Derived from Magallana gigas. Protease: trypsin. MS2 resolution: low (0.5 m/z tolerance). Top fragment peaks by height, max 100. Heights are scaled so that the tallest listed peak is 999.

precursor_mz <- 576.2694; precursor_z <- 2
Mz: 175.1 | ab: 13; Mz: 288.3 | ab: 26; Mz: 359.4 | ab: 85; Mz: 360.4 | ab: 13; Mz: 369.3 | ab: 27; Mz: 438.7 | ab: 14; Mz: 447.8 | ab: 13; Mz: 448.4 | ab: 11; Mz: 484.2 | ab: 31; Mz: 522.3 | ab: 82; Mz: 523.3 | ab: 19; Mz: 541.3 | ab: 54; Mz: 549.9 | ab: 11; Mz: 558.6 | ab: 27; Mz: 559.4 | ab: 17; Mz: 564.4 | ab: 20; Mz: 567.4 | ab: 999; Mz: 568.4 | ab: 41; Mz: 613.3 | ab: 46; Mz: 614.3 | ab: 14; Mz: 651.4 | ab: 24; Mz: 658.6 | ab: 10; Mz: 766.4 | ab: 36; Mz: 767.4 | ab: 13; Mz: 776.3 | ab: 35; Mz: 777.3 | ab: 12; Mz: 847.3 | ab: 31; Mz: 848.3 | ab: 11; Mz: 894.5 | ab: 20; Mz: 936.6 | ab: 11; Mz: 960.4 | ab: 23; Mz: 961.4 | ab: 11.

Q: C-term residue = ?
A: R (arginine).

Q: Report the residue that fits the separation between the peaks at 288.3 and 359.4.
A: It works out to 71.1, which fits alanine (A) (residue mass 71.0).

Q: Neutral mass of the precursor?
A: Subtract 1.00728 from the m/z and multiply the result by 2: 1150.524 Da.

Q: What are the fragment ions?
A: 175.1 [y1]; 288.3 [y2]; 359.4 [y3]; 522.3 [y4]; 651.4 [y5]; 766.4 [y6]; 369.3 [b3-17]; 484.2 [b4-17]; 613.3 [b5-17]; 776.3 [b6-17]; 847.3 [b7-17]; 960.4 [b8-17]; 567.4 [precursor-18(2+)]; 360.4 [y3 13C]; 523.3 [y4 13C]; 614.3 [b5-17 13C]; 767.4 [y6 13C]; 777.3 [b6-17 13C]; 848.3 [b7-17 13C]; 961.4 [b8-17 13C]

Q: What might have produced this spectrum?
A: QEQDEYAIR
Assignment confidence: 0.99
Other contenders: n/a

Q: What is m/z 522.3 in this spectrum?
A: The ion at m/z 522.3 is y4, corresponding to the last 4 residues (YAIR), charge 1+.